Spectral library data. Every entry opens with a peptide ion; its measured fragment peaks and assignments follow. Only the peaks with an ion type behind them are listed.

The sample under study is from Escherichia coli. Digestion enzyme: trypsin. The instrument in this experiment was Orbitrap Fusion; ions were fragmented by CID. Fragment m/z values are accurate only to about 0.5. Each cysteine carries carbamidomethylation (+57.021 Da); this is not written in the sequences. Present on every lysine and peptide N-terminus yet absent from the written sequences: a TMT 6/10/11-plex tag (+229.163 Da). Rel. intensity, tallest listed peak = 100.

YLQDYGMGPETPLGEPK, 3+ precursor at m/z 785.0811
435.19 ... 24% (y6++)
473.31 ... 100% (y2)
474.34 ... 26% (y2 M+1)
598.74 ... 11% (y9++)
602.28 ... 20% (y3)
627.25 ... 14% (y10++)
627.95 ... 21% (b9++)
659.35 ... 35% (y4)
660.39 ... 15% (y4 M+1)
692.93 ... 14% (y11++)
733.78 ... 11% (b11-H2O++)
742.81 ... 55% (b11++)
847.88 ... 14% (b13++)
869.46 ... 83% (y6)
870.44 ... 46% (y6 M+1)
876.49 ... 14% (b14++)
912.42 ... 21% (b5)
913.45 ... 13% (b5 M+1)
940.82 ... 22% (b15++)
969.49 ... 17% (b6)
1100.46 ... 42% (b7)
1101.44 ... 33% (b7 M+1)
1157.53 ... 23% (b8)
1383.64 ... 11% (b10)
1484.70 ... 33% (b11)
1485.75 ... 30% (b11 M+1)
How sure: 0.99